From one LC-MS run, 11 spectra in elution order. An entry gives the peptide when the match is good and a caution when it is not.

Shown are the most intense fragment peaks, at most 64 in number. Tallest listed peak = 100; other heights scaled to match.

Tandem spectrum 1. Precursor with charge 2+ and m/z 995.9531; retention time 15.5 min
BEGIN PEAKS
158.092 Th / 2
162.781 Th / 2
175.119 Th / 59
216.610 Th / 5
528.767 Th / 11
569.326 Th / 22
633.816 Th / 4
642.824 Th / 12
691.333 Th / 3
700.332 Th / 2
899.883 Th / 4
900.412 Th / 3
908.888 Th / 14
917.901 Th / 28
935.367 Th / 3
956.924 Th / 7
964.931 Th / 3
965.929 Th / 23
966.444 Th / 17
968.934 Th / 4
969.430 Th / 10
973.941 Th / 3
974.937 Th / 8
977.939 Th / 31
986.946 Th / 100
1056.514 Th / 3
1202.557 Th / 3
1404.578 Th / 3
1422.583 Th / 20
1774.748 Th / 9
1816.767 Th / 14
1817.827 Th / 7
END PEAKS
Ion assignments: 175.119: y1 | 569.326: y4 | 900.412: y7 | 1056.514: y8 | 642.824: y10^2+ | 700.332: y11^2+ | 935.367: b10 | 1422.583: b14 | 1816.767: b17 | 908.888: b17^2+ | 633.816: y10-18^2+ | 691.333: y11-18^2+ | 1404.578: b14-18 | 899.883: b17-18^2+ | 158.092: a3 | 986.946: p-18^2+
Peptide: GAGGYGEDLDRESDTHRR
Assignment confidence: 90%
Mods: none | Elemental formula: C79H123N29O32 | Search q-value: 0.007 | Species: Frankia alni

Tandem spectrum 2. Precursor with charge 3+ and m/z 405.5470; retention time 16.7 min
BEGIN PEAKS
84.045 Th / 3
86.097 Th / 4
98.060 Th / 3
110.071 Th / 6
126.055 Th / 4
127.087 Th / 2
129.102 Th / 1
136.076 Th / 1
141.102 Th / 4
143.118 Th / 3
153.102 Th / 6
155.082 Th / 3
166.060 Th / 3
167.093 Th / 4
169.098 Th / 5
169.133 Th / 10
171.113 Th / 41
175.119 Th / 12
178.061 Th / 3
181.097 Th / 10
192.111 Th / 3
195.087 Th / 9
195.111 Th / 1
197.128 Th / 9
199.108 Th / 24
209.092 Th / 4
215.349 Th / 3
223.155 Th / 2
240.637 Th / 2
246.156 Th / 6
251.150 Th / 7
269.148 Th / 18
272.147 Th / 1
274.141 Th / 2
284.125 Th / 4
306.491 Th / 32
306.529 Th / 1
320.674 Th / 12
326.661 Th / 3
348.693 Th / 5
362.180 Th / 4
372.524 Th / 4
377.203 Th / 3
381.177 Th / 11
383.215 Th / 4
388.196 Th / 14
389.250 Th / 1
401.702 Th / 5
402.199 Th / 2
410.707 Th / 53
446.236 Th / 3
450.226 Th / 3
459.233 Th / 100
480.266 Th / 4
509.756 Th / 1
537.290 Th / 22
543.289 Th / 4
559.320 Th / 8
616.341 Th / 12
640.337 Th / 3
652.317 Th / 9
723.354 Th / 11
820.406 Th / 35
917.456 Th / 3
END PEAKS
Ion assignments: 175.119: y1 | 246.156: y2 | 383.215: y3 | 192.111: y3^2+ | 480.266: y4 | 240.637: y4^2+ | 537.290: y5 | 269.148: y5^2+ | 652.317: y6 | 326.661: y6^2+ | 723.354: y7 | 362.180: y7^2+ | 820.406: y8 | 410.707: y8^2+ | 917.456: y9 | 459.233: y9^2+ | 306.491: y9^3+ | 509.756: y10^2+ | 372.524: y11^3+ | 197.128: b2 | 401.702: y8-18^2+ | 450.226: y9-18^2+ | 169.133: a2 | 127.087: int(GP-28) | 141.102: int(PA-28) | 155.082: int(GP) | 169.098: int(PA) | 171.113: int(PT-28) | 181.097: int(PT-18) | 195.111: int(PP) | 199.108: int(PT) | 284.125: int(PAD) | 381.177: int(PPAD) | 110.071: Imm-H
Peptide: VPTPPADGPHAR
Assignment confidence: 99%
Mods: none | Elemental formula: C53H83N17O16 | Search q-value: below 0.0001 | Species: Frankia alni

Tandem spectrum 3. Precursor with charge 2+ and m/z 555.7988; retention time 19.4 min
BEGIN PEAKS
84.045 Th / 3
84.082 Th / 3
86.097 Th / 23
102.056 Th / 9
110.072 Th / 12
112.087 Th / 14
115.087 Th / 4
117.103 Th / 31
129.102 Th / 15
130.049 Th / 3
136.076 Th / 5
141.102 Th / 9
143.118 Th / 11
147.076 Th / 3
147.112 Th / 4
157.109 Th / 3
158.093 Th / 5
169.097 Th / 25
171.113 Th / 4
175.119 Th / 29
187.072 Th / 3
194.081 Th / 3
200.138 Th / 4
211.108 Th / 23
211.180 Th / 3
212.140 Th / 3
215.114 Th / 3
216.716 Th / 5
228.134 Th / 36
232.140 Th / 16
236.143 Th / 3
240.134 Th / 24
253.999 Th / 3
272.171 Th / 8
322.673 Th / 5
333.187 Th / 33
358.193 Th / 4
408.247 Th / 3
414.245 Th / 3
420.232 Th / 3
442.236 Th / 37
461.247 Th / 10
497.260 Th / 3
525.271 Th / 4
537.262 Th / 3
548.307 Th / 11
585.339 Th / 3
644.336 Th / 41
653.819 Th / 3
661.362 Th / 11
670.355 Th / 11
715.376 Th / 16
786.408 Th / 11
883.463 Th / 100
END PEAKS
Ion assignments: 175.119: y1 | 333.187: y3 | 644.336: y6 | 322.673: y6^2+ | 715.376: y7 | 358.193: y7^2+ | 786.408: y8 | 883.463: y9 | 442.236: y9^2+ | 228.134: b2 | 157.109: y1-18 | 158.093: y1-17 | 497.260: y10-18^2+ | 211.108: b2-17 | 200.138: a2 | 141.102: int(PA-28) | 169.097: int(PA) | 240.134: int(PAA) | 84.045: Imm-Q-17 | 112.087: Imm-R-17
Peptide: VQPAAPVDGTR
Assignment confidence: 99%
Mods: none | Elemental formula: C47H79N15O16 | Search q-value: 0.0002 | Species: Frankia alni

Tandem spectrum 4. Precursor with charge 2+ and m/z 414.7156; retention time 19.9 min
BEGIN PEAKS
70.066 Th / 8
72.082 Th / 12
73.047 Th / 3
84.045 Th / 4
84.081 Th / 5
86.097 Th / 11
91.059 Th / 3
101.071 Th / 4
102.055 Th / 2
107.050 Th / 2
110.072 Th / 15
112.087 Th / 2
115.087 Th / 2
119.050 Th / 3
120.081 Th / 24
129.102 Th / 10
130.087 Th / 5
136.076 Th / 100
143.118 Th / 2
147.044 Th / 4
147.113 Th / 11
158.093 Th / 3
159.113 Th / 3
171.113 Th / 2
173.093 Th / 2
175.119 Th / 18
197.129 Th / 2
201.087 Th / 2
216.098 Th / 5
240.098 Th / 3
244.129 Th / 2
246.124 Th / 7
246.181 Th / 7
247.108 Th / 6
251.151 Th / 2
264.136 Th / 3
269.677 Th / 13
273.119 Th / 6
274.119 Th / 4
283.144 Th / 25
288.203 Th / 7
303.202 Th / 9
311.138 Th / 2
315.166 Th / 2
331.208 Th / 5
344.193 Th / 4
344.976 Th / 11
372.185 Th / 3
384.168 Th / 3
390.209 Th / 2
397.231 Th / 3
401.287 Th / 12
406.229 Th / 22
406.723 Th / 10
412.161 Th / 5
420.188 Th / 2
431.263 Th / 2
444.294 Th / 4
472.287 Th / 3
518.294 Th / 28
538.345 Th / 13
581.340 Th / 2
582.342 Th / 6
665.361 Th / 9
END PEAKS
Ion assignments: 147.113: y1 | 246.181: y2 | 303.202: y3 | 431.263: y4 | 518.294: y5 | 665.361: y6 | 311.138: b2 | 129.102: y1-18 | 130.087: y1-17 | 283.144: a2 | 216.098: int(SQ) | 273.119: int(SQG) | 372.185: int(SQGV) | 420.188: int(FSQG) | 72.082: Imm-V | 84.045: Imm-Q-17 | 84.081: Imm-K-17 | 101.071: Imm-Q | 120.081: Imm-F | 136.076: Imm-Y
Peptide: YFSQGVK
Assignment confidence: 99%
Mods: none | Elemental formula: C39H57N9O11 | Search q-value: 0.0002 | Species: Frankia alni

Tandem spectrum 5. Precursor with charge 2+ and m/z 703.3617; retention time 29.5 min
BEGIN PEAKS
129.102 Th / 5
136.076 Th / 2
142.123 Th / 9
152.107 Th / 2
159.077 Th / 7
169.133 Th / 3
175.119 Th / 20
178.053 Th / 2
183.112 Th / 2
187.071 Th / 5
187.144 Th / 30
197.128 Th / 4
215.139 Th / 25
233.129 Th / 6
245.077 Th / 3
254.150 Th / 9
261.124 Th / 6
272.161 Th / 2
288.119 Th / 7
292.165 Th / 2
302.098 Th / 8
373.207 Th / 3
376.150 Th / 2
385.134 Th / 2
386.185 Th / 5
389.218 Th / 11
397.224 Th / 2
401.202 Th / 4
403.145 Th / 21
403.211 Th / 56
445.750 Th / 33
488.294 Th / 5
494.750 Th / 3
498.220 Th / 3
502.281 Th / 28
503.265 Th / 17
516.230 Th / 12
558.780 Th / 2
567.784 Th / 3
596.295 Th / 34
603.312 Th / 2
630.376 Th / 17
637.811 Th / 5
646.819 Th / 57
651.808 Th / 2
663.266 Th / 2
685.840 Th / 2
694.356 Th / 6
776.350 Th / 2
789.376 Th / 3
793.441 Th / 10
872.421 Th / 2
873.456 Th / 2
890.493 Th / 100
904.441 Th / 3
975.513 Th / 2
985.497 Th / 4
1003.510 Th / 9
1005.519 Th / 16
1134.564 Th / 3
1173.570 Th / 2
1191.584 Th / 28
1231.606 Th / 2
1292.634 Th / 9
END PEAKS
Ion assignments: 175.119: y1 | 403.211: y3 | 502.281: y4 | 630.376: y5 | 793.441: y6 | 397.224: y6^2+ | 890.493: y7 | 445.750: y7^2+ | 1005.519: y8 | 503.265: y8^2+ | 1134.564: y9 | 567.784: y9^2+ | 1191.584: y10 | 596.295: y10^2+ | 1292.634: y11 | 646.819: y11^2+ | 215.139: b2 | 272.161: b3 | 401.202: b4 | 516.230: b5 | 776.350: b7 | 904.441: b8 | 1003.510: b9 | 1231.606: b11 | 386.185: y3-17 | 494.750: y8-17^2+ | 558.780: y9-18^2+ | 1173.570: y10-18 | 637.811: y11-18^2+ | 197.128: b2-18 | 254.150: b3-18 | 498.220: b5-18 | 985.497: b9-18 | 187.144: a2 | 373.207: a4 | 975.513: a9 | 694.356: p-18^2+ | 159.077: int(TG) | 187.071: int(GE) | 233.129: int(PY-28) | 245.077: int(ED) | 261.124: int(PY) | 288.119: int(TGE) | 292.165: int(YK) | 302.098: int(GED) | 376.150: int(DPY) | 389.218: int(PYK) | 403.145: int(TGED) | 136.076: Imm-Y
Peptide: ITGEDPYKVPMR
Assignment confidence: 99%
Mods: none | Elemental formula: C62H100N16O19S | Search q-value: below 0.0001 | Species: Frankia alni

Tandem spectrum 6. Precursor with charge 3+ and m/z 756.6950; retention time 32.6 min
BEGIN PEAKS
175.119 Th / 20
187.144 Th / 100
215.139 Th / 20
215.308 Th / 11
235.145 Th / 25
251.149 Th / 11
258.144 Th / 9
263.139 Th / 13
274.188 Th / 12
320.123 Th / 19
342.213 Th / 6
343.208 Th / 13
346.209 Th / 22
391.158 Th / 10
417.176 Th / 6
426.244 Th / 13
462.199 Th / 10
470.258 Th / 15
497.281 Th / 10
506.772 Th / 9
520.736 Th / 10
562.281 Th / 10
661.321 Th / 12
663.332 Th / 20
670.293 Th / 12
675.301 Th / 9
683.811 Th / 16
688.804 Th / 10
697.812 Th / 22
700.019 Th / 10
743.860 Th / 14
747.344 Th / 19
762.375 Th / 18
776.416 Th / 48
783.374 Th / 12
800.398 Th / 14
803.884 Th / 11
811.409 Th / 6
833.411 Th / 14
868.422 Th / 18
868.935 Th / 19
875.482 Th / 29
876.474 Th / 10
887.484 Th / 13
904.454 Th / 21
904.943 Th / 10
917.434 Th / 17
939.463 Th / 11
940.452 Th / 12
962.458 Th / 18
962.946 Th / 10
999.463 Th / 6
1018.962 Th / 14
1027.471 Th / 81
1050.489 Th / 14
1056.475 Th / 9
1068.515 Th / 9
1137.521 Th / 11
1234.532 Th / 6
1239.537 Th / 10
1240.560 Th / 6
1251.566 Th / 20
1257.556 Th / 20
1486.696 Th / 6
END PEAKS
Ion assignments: 175.119: y1 | 661.321: y6 | 762.375: y7 | 833.411: y8 | 904.454: y9 | 917.434: y17^2+ | 1027.471: y19^2+ | 215.139: b2 | 1018.962: y19-17^2+ | 187.144: a2
Peptide: TIGYTWRDDQGAAATNETAAR
Assignment confidence: 90%
Mods: none | Elemental formula: C95H146N30O35 | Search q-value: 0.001 | Species: Frankia alni

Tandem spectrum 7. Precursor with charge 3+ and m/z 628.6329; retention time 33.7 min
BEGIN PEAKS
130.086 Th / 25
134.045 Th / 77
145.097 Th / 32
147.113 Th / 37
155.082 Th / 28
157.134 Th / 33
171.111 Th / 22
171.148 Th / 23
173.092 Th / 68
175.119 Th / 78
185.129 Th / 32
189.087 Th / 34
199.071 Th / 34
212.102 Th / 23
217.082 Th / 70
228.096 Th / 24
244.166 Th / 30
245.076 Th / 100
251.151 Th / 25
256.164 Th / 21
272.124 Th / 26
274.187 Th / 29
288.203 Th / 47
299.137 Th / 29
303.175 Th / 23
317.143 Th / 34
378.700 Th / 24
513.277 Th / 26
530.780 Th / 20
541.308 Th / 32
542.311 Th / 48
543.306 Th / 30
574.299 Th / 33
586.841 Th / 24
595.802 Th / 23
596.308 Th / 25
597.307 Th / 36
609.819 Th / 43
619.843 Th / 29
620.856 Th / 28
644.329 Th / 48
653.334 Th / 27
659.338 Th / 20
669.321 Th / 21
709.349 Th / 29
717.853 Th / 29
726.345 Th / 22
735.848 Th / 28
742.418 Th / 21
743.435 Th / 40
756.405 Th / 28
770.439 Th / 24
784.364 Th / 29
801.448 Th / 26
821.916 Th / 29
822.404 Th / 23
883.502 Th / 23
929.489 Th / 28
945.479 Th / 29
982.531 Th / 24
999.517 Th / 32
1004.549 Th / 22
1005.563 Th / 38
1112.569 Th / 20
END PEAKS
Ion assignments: 134.045: y1 | 735.848: y14^2+ | 173.092: b2 | 317.143: b4 | 245.076: y2-18 | 155.082: b2-18 | 212.102: b3-18 | 299.137: b4-18 | 145.097: a2
Peptide: ATGSPPPGMVRPEVSASED
Assignment confidence: 60%
Other candidates: something else (40%)

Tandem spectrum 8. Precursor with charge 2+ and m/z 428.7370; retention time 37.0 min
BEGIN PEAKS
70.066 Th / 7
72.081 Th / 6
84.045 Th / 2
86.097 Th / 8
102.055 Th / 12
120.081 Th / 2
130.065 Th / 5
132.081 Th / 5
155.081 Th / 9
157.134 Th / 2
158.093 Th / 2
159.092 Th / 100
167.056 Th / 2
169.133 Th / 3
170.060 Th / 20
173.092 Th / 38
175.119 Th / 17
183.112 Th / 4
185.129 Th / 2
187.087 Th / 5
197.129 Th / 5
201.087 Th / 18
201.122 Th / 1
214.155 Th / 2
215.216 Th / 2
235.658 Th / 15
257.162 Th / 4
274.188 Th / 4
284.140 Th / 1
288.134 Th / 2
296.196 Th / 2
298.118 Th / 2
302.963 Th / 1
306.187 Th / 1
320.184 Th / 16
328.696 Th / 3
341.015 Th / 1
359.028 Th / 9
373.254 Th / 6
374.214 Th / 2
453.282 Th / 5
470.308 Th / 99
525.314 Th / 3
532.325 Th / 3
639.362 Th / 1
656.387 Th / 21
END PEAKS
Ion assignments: 175.119: y1 | 274.188: y2 | 373.254: y3 | 470.308: y4 | 235.658: y4^2+ | 656.387: y5 | 328.696: y5^2+ | 201.087: b2 | 158.093: y1-17 | 257.162: y2-17 | 453.282: y4-17 | 639.362: y5-17 | 320.184: y5-17^2+ | 173.092: a2 | 169.133: int(PV-28) | 197.129: int(PV) | 284.140: int(WP) | 296.196: int(PVV) | 70.066: Imm-P | 72.081: Imm-V | 84.045: Imm-E-18 | 102.055: Imm-E | 159.092: Imm-W
Peptide: AEWPVVR
Assignment confidence: 99%
Mods: none | Elemental formula: C40H61N11O10 | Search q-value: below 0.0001 | Species: Frankia alni

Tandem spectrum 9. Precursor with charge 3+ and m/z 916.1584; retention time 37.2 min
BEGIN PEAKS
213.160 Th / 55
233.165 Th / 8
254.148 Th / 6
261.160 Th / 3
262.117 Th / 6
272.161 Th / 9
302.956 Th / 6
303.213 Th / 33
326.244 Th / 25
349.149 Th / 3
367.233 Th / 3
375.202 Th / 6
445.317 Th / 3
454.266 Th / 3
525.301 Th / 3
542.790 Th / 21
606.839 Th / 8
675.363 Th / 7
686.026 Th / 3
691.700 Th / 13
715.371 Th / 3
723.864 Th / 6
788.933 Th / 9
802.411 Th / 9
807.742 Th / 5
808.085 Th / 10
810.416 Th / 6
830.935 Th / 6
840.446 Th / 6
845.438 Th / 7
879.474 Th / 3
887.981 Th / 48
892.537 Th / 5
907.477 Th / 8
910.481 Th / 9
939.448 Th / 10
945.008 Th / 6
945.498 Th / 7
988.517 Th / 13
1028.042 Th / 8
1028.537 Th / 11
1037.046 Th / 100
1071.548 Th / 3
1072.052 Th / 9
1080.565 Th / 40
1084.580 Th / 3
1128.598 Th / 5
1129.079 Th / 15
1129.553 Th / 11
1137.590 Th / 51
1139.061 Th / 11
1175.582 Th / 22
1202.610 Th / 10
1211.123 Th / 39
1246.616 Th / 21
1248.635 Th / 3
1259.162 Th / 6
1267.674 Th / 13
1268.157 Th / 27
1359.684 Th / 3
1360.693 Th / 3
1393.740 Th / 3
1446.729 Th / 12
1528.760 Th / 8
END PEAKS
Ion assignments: 1084.580: y9 | 542.790: y9^2+ | 606.839: y10^2+ | 675.363: y11^2+ | 788.933: y14^2+ | 887.981: y16^2+ | 988.517: y18^2+ | 1037.046: y19^2+ | 1080.565: y20^2+ | 1137.590: y21^2+ | 1211.123: y22^2+ | 807.742: y22^3+ | 1267.674: y23^2+ | 845.438: y23^3+ | 213.160: b2 | 326.244: b3 | 945.008: b18^2+ | 830.935: y15-17^2+ | 879.474: y16-17^2+ | 1028.042: y19-18^2+ | 1028.537: y19-17^2+ | 1071.548: y20-18^2+ | 1072.052: y20-17^2+ | 1129.079: y21-17^2+ | 1202.610: y22-17^2+ | 1259.162: y23-17^2+ | 1128.598: b21-17^2+ | 910.481: p-17^3+ | 233.165: int(LF-28) | 261.160: int(LF) | 262.117: int(FN) | 349.149: int(FNS) | 375.202: int(LFN)
Peptide: VLLFNSPSNPTGAVHKPEEVREIGR
Assignment confidence: 99%
Mods: none | Elemental formula: C121H196N36O37 | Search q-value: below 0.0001 | Species: Frankia alni
Another precursor seems to contribute: GITISIAHVEYQTDKR (2+, m/z 915.99): 272.161: b3 | 303.213: y2 | 810.416: y6 | 939.448: y7 | 1175.582: y9 | 1246.616: y10 | 1446.729: y12 | 1528.760: b14

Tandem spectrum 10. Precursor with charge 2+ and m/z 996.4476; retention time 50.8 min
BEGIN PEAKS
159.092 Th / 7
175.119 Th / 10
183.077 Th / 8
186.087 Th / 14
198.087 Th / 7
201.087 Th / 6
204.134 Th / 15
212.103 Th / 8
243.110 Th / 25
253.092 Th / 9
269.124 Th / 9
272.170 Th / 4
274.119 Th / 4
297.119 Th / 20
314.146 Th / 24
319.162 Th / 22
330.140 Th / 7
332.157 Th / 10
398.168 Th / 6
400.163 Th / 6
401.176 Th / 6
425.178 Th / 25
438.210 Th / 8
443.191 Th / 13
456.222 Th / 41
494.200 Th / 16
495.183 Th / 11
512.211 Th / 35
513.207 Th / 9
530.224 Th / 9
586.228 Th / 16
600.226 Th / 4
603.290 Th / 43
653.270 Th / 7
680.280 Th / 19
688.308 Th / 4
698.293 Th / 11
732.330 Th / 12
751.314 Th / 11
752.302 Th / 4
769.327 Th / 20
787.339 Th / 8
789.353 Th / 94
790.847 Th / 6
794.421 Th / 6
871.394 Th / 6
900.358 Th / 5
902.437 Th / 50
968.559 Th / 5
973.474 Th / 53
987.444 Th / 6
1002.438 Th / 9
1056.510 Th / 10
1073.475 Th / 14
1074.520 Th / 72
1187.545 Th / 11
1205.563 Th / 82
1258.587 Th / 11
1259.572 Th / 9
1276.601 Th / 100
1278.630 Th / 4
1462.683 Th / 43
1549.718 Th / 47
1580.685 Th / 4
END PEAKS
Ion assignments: 204.134: y2 | 319.162: y3 | 456.222: y4 | 603.290: y5 | 732.330: y6 | 789.353: y7 | 902.437: y8 | 973.474: y9 | 1074.520: y10 | 1205.563: y11 | 1276.601: y12 | 1462.683: y13 | 1549.718: y14 | 201.087: b2 | 443.191: b5 | 530.224: b6 | 787.339: b8 | 438.210: y4-18 | 1056.510: y10-18 | 1187.545: y11-18 | 1258.587: y12-18 | 1259.572: y12-17 | 183.077: b2-18 | 297.119: b4-18 | 425.178: b5-18 | 512.211: b6-18 | 698.293: b7-18 | 769.327: b8-18 | 900.358: b9-18 | 987.444: p-18^2+ | 186.087: int(GQ) | 243.110: int(GGQ) | 253.092: int(HD) | 274.119: int(SW) | 314.146: int(AGGQ) | 330.140: int(GGQS) | 400.163: int(FHD) | 159.092: Imm-W
Peptide: EAGGQSWAMTAIGEFHDGK
Assignment confidence: 99%
Mods: none | Elemental formula: C86H126N24O29S | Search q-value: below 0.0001 | Species: Frankia alni

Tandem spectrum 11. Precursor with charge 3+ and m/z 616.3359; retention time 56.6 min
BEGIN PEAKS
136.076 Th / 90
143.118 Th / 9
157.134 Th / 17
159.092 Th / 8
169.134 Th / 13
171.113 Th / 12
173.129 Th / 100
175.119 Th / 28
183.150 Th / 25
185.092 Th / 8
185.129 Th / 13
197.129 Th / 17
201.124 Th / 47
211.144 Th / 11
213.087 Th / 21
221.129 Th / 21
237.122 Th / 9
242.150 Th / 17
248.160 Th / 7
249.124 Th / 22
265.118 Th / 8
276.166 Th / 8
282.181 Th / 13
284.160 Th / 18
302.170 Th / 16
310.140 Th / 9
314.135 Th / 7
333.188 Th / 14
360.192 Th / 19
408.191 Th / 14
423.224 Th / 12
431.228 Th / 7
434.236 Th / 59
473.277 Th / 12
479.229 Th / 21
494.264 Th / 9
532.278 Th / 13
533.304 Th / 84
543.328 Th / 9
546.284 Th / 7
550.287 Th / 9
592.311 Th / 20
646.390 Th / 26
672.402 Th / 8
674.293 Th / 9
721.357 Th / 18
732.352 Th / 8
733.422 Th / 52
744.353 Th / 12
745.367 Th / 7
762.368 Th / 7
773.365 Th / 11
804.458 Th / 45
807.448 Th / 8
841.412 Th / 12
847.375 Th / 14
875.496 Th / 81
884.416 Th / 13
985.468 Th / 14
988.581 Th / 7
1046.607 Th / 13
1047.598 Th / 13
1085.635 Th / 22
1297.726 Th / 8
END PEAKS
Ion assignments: 175.119: y1 | 333.188: y3 | 434.236: y4 | 533.304: y5 | 646.390: y6 | 733.422: y7 | 804.458: y8 | 875.496: y9 | 988.581: y10 | 1085.635: y11 | 201.124: b2 | 302.170: b3 | 550.287: b5 | 762.368: b7 | 284.160: b3-18 | 431.228: b4-18 | 532.278: b5-18 | 744.353: b7-18 | 841.412: b8-18 | 173.129: a2 | 157.134: int(IA-28) | 183.150: int(PI-28) | 185.092: int(PD-28) | 185.129: int(IA) | 211.144: int(PI) | 213.087: int(PD) | 221.129: int(TF-28) | 249.124: int(TF) | 282.181: int(PIA) | 310.140: int(PDP) | 314.135: int(TPD) | 423.224: int(PDPI) | 494.264: int(PDPIA)
Peptide: SLTFTPDPIAASLVTSAR
Assignment confidence: 99%
Mods: none | Elemental formula: C82H135N21O27 | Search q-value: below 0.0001 | Species: Frankia alni

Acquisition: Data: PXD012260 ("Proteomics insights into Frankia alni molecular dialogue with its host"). Organism of origin: Frankia alni ACN14a. Conditions of this sample: strain: ACN14a. Digestion protease: trypsin. MS used: Q Exactive.